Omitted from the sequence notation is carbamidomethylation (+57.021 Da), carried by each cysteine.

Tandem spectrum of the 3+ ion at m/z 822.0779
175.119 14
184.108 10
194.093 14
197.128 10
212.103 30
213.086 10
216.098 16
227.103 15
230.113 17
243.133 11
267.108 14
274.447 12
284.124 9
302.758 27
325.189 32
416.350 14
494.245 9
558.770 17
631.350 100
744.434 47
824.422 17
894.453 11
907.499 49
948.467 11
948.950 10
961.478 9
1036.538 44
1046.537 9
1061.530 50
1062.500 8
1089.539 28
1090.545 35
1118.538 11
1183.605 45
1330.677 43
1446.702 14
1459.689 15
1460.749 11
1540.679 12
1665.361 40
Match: QTLPEGIEHEFFEYLGNLTAR 0.99
Elemental formula: C112H166N28O35; Theoretical neutral mass: 2463.2070 Da; Matched intensity: 59%; Cleavages seen: 9 of 20; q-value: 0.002; From protein: Nicotinate phosphoribosyltransferase (Naprt, Q9VQX4); Residues: 94-114
Fragment ions: 631.35 y6; 907.50 y8; 744.43 y7; 1183.61 y10; 1036.54 y9; 1330.68 y11; 325.19 b3-H2O; 212.10 b2-H2O; 558.77 b10-H2O++; 230.11 b2; 227.10 internal PE; 267.11 internal EH; 175.12 y1; 1540.68 b13-NH3; 948.47 y16++; 243.13 internal IE; 213.09 b2-NH3; 284.12 internal PEG; 494.25 b9-H2O++

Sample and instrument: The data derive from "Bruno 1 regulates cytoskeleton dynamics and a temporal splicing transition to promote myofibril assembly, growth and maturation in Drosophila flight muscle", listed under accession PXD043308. Species of origin: Drosophila melanogaster. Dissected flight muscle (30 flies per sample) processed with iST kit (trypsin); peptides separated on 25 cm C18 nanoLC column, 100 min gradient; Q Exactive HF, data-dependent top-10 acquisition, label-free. Recorded for this sample: material: flight muscle. The digesting enzyme was trypsin. Acquisition details: instrument Q Exactive HF, fragmentation HCD.